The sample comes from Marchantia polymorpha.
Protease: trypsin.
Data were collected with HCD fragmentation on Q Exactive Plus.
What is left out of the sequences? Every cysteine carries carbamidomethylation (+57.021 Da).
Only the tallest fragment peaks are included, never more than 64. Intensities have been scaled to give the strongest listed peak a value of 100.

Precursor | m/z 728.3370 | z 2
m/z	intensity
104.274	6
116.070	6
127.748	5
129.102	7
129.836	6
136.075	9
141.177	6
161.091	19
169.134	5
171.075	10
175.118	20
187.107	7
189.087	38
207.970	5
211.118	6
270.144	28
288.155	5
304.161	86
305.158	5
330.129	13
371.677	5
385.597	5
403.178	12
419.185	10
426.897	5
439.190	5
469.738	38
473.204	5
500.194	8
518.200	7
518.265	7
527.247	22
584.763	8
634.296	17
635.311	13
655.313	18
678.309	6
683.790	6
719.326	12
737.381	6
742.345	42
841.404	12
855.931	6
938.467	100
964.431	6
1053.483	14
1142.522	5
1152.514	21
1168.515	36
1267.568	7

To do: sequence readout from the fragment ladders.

Converting the precursor at m/z 728.3370 (2+) to neutral mass gives 1454.659 Da.

y series, read from the C-terminus, beginning at water plus a proton (19.018):
y1 175.118: +156.100 = R
y2 304.161: +129.043 = E
y3 419.185: +115.024 = D
y4 518.265: +99.080 = V
y5 655.313: +137.048 = H
y6 742.345: +87.032 = S
y7 841.404: +99.059 = V
y8 938.467: +97.063 = P
y9 1053.483: +115.016 = D
y10 1168.515: +115.032 = D
y11 1267.568: +99.053 = V
Gap between the last y ion and the whole peptide (MH+): 188.10 = a gap that could be S + T

The b ions, taken from the N-terminus, build up from a proton (1.007):
b2 189.087: +188.080 = a gap that could be G + M, or S + T
b3 288.155: +99.068 = V
b4 403.178: +115.023 = D
b5 518.200: +115.022 = D
b? 1152.514: +634.314 = residues left unassigned
MH+ minus water minus the last b ion: 285.14 = a gap that could be E + R, or V + W

The steps fix [188.080]VDDPVSHVDER, where a mass stands for residues that they leave open.

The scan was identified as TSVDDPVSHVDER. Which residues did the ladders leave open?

TS weighs 188.080, for the gap of 188.080.
Its calculated mass is 1454.664 Da, and the precursor gives 1454.659.

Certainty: 99%
Labelled peaks:
y1 +R 175.118
y2 +E 304.161
y3 +D 419.185
y4 +V 518.265
y5 +H 655.313
y6 +S 742.345
y6++ 371.677
y7 +V 841.404
y8 +P 938.467
y8++ 469.738
y9 +D 1053.483
y9++ 527.247
y10 +D 1168.515
y10++ 584.763
y11 +V 1267.568
y11++ 634.296
b2 +TS 189.087
b3 +V 288.155
b4 +D 403.178
b5 +D 518.200
b11 1152.514
b2-H2O 171.075
b3-H2O 270.144
b5-H2O 500.194
a2 161.091
precursor-H2O++ 719.326
int. SV 187.107
int. VDD 330.129
int. SHVD 439.190
int. PVSHVD 635.311